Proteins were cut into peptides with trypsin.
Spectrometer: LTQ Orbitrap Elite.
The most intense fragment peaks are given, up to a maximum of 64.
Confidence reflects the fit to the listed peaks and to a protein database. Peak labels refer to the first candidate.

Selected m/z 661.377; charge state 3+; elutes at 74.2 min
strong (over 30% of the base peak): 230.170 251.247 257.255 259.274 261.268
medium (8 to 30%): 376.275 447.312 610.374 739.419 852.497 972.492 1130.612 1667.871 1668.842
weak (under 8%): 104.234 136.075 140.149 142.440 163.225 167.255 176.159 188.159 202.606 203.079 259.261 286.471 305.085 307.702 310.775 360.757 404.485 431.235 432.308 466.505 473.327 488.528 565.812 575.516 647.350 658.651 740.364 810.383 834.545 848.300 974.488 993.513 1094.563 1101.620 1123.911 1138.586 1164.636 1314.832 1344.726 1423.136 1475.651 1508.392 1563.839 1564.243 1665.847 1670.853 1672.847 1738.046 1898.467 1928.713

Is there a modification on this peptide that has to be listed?
Yes, modified as follows: a TMT 6/10/11-plex tag on the N-terminus, a TMT 6/10/11-plex tag on K1 and a TMT 6/10/11-plex tag on K11.

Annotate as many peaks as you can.
y1 at 376.275, y2 at 447.312, y3 at 610.374, y4 at 739.419, y5 at 852.497, y8 at 1138.586, b6 at 1130.612, b6 2+ at 565.812, imm(Y) at 136.075, tag ion at 230.170

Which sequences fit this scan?
[TMT6plex]-K[TMT6plex]QEGNDIEYAK[TMT6plex]
Reliability: 0.99

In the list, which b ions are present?
b6.